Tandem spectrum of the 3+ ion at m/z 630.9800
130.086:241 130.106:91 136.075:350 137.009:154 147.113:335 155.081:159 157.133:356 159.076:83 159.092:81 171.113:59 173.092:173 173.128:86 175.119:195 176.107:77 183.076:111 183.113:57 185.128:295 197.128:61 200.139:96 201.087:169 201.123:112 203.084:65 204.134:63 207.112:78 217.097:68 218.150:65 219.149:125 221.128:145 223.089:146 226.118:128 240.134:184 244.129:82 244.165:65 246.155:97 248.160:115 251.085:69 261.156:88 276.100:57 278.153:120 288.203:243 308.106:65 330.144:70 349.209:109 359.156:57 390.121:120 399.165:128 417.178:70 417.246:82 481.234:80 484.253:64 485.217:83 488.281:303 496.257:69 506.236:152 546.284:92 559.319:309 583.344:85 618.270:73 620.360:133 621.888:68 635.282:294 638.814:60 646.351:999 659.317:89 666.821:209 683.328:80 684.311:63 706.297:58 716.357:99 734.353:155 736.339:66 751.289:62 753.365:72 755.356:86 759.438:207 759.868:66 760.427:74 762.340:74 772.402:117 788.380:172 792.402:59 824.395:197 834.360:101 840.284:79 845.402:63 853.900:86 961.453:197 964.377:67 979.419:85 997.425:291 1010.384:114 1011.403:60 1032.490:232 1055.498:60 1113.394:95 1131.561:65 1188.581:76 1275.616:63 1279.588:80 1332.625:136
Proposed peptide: LAMGSVGSGVAHAQEFAMK
Probability: 0.99
Formula: C81H131N23O25S2; Monoisotopic mass: 1889.9128 Da; Precursor mass error: +2.8 ppm; Matched intensity: 27%; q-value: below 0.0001; Residues the ladder does not order: L1-A2, Q14-E15, F16-A17
Assigned peaks:
147.113,y1
278.153,y2
496.257,y4
753.365,y6
824.395,y7
961.453,y8
481.234,y8(2+)
1032.490,y9
1131.561,y10
1188.581,y11
1275.616,y12
1332.625,y13
666.821,y13(2+)
716.357,y14(2+)
759.868,y15(2+)
788.380,y16(2+)
853.900,y17(2+)
185.128,b2
130.086,y1-NH3
736.339,y6-NH3
157.133,a2
226.118,internal-GSV-H2O
244.129,internal-GSV
276.100,internal-MGS

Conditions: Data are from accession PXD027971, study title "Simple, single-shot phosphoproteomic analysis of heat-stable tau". Species in the dataset: Macaca mulatta and Rattus norvegicus. Recorded for this sample: material: dorsolateral prefrontal cortex; time: 25.3 years of age; age group: aged; extract: heat-stable fraction, total lysate (unenriched). Protein digestion was performed with trypsin. Spectrometer: Q Exactive.